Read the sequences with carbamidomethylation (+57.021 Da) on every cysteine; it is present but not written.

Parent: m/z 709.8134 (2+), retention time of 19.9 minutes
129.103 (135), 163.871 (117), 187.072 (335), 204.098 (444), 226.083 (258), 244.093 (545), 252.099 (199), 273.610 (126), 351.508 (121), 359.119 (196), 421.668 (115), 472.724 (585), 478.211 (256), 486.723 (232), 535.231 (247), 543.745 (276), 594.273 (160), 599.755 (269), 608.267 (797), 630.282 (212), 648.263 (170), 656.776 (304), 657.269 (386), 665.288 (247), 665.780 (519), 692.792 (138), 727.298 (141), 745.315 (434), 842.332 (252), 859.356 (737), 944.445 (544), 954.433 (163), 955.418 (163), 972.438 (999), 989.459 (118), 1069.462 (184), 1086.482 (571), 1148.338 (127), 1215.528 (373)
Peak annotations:
y2 +NA: 204.10
b5: 630.28
b6 +D: 745.32
b7 +N: 859.36
b8 +L: 972.44
b8++: 486.72
b9 +N: 1086.48
b9++: 543.75
b10 +E: 1215.53
b10++: 608.27
b11++ +N: 665.29
y2-NH3: 187.07
b6-H2O: 727.30
b7-NH3: 842.33
b7-NH3++: 421.67
b8-H2O: 954.43
b8-NH3: 955.42
b8-NH3++: 478.21
b9-NH3: 1069.46
b9-NH3++: 535.23
b10-NH3++: 599.76
b11-NH3++: 656.78
a8: 944.45
internal NE-H2O: 226.08
internal NE: 244.09
Candidate: DKRDDDNLNENA
Confidence: 0.99
Calculated mass: 1417.6070 Da | Precursor mass error: +3.7 ppm | Backbone bonds with an ion: 7 of 11 | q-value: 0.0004

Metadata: The proteins underwent Asp-N digestion. The measurements used Orbitrap Exploris 480 as the mass spectrometer and HCD for fragmentation.